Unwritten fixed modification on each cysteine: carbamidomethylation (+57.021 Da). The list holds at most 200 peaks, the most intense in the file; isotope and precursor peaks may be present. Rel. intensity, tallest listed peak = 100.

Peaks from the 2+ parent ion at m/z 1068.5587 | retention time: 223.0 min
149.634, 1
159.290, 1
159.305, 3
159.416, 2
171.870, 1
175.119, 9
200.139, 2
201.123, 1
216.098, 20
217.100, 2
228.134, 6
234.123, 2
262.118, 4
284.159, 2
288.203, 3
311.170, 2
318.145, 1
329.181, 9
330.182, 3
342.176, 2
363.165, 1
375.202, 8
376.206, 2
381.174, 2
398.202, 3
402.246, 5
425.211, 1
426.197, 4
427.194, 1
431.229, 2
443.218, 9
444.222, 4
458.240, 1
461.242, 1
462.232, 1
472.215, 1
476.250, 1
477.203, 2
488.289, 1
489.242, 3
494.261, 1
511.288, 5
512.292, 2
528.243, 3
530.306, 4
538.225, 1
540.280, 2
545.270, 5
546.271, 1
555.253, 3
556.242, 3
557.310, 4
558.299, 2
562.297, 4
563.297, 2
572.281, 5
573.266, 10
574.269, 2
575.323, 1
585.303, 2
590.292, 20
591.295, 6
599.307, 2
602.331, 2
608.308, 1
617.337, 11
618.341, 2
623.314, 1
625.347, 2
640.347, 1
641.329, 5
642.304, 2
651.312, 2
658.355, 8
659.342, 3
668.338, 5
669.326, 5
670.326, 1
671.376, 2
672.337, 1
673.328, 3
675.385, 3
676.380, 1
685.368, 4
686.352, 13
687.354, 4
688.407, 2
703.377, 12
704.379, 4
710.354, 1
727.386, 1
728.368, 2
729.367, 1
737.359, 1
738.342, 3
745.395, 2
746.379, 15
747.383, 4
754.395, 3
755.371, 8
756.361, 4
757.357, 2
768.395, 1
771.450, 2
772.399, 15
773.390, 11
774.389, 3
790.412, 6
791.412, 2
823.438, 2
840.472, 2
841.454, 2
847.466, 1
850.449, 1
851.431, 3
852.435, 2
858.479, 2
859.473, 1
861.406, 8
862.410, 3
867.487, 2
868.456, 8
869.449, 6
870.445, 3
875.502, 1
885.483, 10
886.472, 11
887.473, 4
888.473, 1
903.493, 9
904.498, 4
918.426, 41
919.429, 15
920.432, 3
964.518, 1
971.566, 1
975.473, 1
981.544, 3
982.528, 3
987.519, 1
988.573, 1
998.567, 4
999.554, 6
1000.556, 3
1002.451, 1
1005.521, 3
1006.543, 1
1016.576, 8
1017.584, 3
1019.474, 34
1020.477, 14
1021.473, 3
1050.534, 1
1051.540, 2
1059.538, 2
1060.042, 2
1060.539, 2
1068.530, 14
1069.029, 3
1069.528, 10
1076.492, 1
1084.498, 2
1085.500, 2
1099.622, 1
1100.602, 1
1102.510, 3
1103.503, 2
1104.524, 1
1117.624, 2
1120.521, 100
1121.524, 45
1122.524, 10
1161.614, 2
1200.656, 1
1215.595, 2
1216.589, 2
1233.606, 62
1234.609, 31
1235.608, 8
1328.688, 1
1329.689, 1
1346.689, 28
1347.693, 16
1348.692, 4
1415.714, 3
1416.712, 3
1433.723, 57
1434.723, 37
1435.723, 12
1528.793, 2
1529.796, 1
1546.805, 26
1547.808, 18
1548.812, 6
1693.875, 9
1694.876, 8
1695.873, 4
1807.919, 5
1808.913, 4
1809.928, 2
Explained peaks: {"175.119": "y1 +R", "288.203": "y2 +I", "402.246": "y3 +N", "530.306": "y4 +Q", "617.337": "y5 +S", "746.379": "y6 +E", "861.406": "y7 +D", "918.426": "y8 +G", "1019.474": "y9 +T", "1120.521": "y10 +T", "1233.606": "y11 +I", "1346.689": "y12 +L", "1433.723": "y13 +S", "1546.805": "y14 +L", "1693.875": "y15 +F", "1807.919": "y16 +N", "216.098": "b2 +TN", "329.181": "b3 +L", "590.292": "b5 +NF", "703.377": "b6 +L", "790.412": "b7 +S", "903.493": "b8 +L", "1016.576": "b9 +I", "1117.624": "b10 +T", "512.292": "y4-H2O", "728.368": "y6-H2O", "1002.451": "y9-NH3", "1102.510": "y10-H2O", "1215.595": "y11-H2O", "1216.589": "y11-NH3", "1328.688": "y12-H2O", "1415.714": "y13-H2O", "1528.793": "y14-H2O", "311.170": "b3-H2O", "425.211": "b4-H2O", "426.197": "b4-NH3", "572.281": "b5-H2O", "573.266": "b5-NH3", "685.368": "b6-H2O", "686.352": "b6-NH3", "772.399": "b7-H2O", "885.483": "b8-H2O", "886.472": "b8-NH3", "998.567": "b9-H2O", "999.554": "b9-NH3", "1099.622": "b10-H2O", "1100.602": "b10-NH3", "1200.656": "b11-H2O", "562.297": "a5", "675.385": "a6", "875.502": "a8", "1059.538": "p-H2O 2+", "200.139": "NL-CO internal", "201.123": "LS internal", "228.134": "NL internal", "234.123": "NF-CO internal", "262.118": "NF internal", "342.176": "NLN internal", "375.202": "LNF internal", "462.232": "NFLS internal", "488.289": "LNFL internal", "489.242": "NLNF internal", "217.100": "b2 isotope", "330.182": "b3 isotope", "376.206": "LNF internal isotope", "563.297": "a5 isotope", "574.269": "b5-NH3 isotope", "591.295": "b5 isotope", "618.341": "y5 isotope", "687.354": "b6-NH3 isotope", "704.379": "b6 isotope", "729.367": "y6-H2O isotope", "747.383": "y6 isotope", "791.412": "b7 isotope", "862.410": "y7 isotope", "887.473": "b8-NH3 isotope", "888.473": "b8-NH3 2nd isotope", "904.498": "b8 isotope", "919.429": "y8 isotope", "920.432": "y8 2nd isotope", "1000.556": "b9-NH3 isotope", "1017.584": "b9 isotope", "1020.477": "y9 isotope", "1021.473": "y9 2nd isotope", "1060.042": "p-H2O 2+ isotope", "1060.539": "p-H2O 2+ 2nd isotope", "1121.524": "y10 isotope", "1122.524": "y10 2nd isotope", "1234.609": "y11 isotope", "1235.608": "y11 2nd isotope", "1329.689": "y12-H2O isotope", "1347.693": "y12 isotope", "1348.692": "y12 2nd isotope", "1416.712": "y13-H2O isotope", "1434.723": "y13 isotope", "1435.723": "y13 2nd isotope", "1529.796": "y14-H2O isotope", "1547.808": "y14 isotope", "1548.812": "y14 2nd isotope", "1694.876": "y15 isotope", "1695.873": "y15 2nd isotope", "1808.913": "y16 isotope", "1809.928": "y16 2nd isotope"}
Rank 1: TNLNFLSLITTGDESQNIR
Probability: 90%
Next best: nothing close
Modifications: none
Monoisotopic mass: 2135.0859 Da
Mass error: +7.9 ppm
Backbone bonds with an ion: 17 of 18
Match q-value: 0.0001
Observed mass: 2135.103 Da

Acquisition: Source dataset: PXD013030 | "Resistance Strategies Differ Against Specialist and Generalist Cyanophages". Sample conditions: organism: Synechococcus; treatment: cyanophage infection. The protein sample was treated with trypsin for digestion. Run on Q Exactive, fragmented with HCD.